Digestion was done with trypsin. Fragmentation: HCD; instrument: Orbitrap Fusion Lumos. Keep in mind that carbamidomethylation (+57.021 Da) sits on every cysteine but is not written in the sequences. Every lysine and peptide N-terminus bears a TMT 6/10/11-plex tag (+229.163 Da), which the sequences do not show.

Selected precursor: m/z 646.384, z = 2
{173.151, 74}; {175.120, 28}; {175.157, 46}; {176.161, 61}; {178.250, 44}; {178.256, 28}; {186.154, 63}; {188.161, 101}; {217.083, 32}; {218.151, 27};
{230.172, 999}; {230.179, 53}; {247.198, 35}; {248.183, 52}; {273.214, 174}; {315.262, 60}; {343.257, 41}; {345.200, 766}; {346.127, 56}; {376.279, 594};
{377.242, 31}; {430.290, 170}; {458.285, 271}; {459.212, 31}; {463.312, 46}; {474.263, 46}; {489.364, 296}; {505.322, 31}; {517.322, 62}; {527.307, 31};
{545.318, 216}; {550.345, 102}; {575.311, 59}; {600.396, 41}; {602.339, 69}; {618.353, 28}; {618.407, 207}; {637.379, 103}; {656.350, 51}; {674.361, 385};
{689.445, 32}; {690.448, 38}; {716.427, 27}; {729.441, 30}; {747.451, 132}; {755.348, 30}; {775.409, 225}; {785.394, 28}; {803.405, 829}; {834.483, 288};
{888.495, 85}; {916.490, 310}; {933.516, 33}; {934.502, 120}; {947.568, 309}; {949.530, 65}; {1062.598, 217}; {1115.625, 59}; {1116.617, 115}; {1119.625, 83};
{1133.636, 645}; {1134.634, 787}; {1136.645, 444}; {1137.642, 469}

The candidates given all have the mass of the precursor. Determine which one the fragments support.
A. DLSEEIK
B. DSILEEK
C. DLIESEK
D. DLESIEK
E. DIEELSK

Option A.

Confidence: 99%
Ion assignments: 376.279 is y1, 489.364 is y2, 618.407 is y3, 747.451 is y4, 834.483 is y5, 947.568 is y6, 345.200 is b1, 458.285 is b2, 545.318 is b3, 674.361 is b4, 803.405 is b5, 916.490 is b6, 600.396 is y3-H2O, 729.441 is y4-H2O, 527.307 is b3-H2O, 656.350 is b4-H2O, 785.394 is b5-H2O, 430.290 is a2, 517.322 is a3, 775.409 is a5, 888.495 is a6, 637.379 is p-H2O 2+, 217.083 is int. SE, 346.127 is int. SEE, 459.212 is int. LSEE, 230.172 is whole tag